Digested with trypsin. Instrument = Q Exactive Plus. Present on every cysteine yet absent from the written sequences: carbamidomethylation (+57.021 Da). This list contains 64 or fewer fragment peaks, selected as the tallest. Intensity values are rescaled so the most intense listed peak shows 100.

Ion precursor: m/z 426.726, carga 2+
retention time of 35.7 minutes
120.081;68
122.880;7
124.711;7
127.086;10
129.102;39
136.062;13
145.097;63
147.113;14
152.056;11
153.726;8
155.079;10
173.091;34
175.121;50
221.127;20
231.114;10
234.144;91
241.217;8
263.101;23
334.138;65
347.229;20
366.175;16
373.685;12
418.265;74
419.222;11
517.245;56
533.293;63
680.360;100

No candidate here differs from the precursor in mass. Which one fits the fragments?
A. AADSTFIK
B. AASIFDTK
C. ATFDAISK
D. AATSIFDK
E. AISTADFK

Which one? C, ATFDAISK. Ion types: b and y; matched: 1 for A, 1 for B, 7 for C, 1 for D and 1 for E.

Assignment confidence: 0.99
Marked peaks:
120.081 → immonium F
129.102 → y1-H2O
145.097 → a2
147.113 → y1
155.079 → b2-H2O
173.091 → b2
234.144 → y2
263.101 → int FD
334.138 → int FDA
347.229 → y3
418.265 → y4
533.293 → y5
680.360 → y6